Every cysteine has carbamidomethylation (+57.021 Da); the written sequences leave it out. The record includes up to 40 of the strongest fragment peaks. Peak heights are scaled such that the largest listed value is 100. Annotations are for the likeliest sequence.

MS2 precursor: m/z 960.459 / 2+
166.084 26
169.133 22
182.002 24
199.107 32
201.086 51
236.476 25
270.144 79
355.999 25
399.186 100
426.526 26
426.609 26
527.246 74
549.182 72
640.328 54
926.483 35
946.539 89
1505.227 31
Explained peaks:
ion	m/z
y1 +F	166.084
b2 +[Formyl]-AV	199.107
b3 +A	270.144
b4 +E	399.186
b5 +Q	527.246
b6 +L	640.328
int(AE)	201.086
First choice: [Formyl]-AVAEQLFGPQAQAENTAF
Confidence: 40%
Observed mass: 1918.903 Da

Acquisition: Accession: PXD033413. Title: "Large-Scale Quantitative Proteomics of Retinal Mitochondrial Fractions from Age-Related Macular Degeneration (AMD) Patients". Sample source (organism): Homo sapiens. Recorded for this sample: material: retinal pigment epithelium, organelle-enriched fraction; clinical group: early AMD (Minnesota Grading System stage 2). Digestion: trypsin. The instrument used was Orbitrap Fusion Lumos.